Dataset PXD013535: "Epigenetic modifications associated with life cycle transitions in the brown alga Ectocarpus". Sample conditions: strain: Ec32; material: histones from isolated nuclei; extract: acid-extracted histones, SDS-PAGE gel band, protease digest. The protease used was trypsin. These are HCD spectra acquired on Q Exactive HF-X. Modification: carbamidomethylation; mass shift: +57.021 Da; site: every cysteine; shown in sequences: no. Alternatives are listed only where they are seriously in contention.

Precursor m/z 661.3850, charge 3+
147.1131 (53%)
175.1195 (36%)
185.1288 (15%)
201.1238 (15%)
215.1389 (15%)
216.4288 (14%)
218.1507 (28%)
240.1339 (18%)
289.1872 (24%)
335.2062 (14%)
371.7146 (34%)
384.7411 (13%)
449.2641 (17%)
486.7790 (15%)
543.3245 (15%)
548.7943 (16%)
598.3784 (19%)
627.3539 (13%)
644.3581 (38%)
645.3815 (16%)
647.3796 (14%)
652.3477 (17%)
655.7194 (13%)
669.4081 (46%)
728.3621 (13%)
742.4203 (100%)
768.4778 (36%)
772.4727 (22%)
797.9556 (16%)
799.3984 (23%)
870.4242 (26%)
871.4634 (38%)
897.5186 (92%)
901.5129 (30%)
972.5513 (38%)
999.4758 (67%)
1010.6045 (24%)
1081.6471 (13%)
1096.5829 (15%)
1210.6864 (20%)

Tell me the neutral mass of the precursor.
1981.133 Da, the result of (m/z minus 1.00728) times 3.

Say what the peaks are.
147.1131 -> y1; 218.1507 -> y2; 289.1872 -> y3; 772.4727 -> y7; 901.5129 -> y8; 972.5513 -> y9; 486.7790 -> y9++; 543.3245 -> y10++; 669.4081 -> b6; 335.2062 -> b6++; 768.4778 -> b7; 384.7411 -> b7++; 897.5186 -> b8; 449.2641 -> b8++; 1010.6045 -> b9; 1081.6471 -> b10; 1210.6864 -> b11; 797.9556 -> b14++; 201.1238 -> y2-NH3; 627.3539 -> y6-NH3; 655.7194 -> parent-NH3+++; 185.1288 -> LA internal

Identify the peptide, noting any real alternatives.
VRTQLAVEIAEKQQVAAK, probability 99%

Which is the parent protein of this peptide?
Uncharacterized protein (Esi_0011_0154, D8LCQ4), residues 367 to 384.

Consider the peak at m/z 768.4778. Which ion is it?
m/z 768.4778 is labelled b7, which refers to the first 7 residues (VRTQLAV), charge 1+.

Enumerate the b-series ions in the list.
b6, b7, b8, b9, b10, b11 and b14.

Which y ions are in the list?
y1, y2, y3, y7, y8, y9 and y10.